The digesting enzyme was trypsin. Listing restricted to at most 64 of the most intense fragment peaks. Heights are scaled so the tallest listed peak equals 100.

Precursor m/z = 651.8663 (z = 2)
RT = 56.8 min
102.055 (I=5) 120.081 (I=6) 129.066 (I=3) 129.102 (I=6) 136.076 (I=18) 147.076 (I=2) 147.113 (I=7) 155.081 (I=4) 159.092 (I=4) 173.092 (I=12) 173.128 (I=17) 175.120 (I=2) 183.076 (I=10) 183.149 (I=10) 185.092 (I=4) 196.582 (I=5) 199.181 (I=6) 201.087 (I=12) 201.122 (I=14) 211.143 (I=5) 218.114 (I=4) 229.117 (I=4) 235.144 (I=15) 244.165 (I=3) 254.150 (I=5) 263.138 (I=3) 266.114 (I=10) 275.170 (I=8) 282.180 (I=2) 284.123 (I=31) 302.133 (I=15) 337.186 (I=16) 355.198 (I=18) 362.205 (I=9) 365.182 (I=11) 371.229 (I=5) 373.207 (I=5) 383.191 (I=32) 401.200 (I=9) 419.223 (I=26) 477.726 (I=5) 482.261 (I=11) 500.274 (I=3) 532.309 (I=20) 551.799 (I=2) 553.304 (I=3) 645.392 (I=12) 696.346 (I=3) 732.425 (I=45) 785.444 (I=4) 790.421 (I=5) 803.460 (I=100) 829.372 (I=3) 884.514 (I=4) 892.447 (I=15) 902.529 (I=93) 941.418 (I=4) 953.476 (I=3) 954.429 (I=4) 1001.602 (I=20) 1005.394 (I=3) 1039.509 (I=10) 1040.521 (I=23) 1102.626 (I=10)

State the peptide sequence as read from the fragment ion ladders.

Neutral mass 1301.718 Da (precursor m/z 651.8663, 2+).

y ladder, read from the C-terminal end, beginning with water plus a proton (19.018):
y1 147.113: +128.095 = K
y 275.170: +128.057 = perhaps Q, or A + G (order unknown)
y 362.205: +87.035 = S
y 419.223: +57.018 = G
y 532.309: +113.086 = L/I
y 645.392: +113.083 = L/I
y 732.425: +87.033 = S
y 803.460: +71.035 = A
y 902.529: +99.069 = V
y 1001.602: +99.073 = V
MH+ minus the last y ion: 301.12 = perhaps D + W (order unknown)

In the b series, reading runs from the N-terminus and begins at a proton (1.007):
b2 201.087: +200.080 = perhaps A + E (order unknown)
b3 302.133: +101.046 = T
b4 401.200: +99.067 = V
b5 500.274: +99.074 = V
b 884.514: +384.240 = residues not identified by this step

Combined: {200.080}TVVASLLGS{128.057}K. These steps give only the mass of each gap. L = Leu or Ile.

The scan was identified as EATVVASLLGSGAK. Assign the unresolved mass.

EA accounts for the 200.080 gap (calc. 200.080).
GA accounts for the 128.057 gap (calc. 128.059).
Total: 1301.719 Da calculated, 1301.718 Da from the precursor.

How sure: 99%
Marked peaks:
  102.06 a1
  129.07 int GA
  129.10 y1-H2O
  147.11 y1
  173.09 a2
  183.08 b2-H2O
  201.09 b2
  201.12 y2-NH3
  275.17 y3
  284.12 b3-H2O
  302.13 b3
  362.21 y4
  371.23 int ATVV
  373.21 a4
  383.19 b4-H2O
  401.20 b4
  419.22 y5
  482.26 b5-H2O
  500.27 b5
  532.31 y6
  553.30 b6-H2O
  645.39 y7
  732.43 y8
  785.44 y9-H2O
  803.46 y9
  884.51 b9
  902.53 y10
  1001.60 y11
  1102.63 y12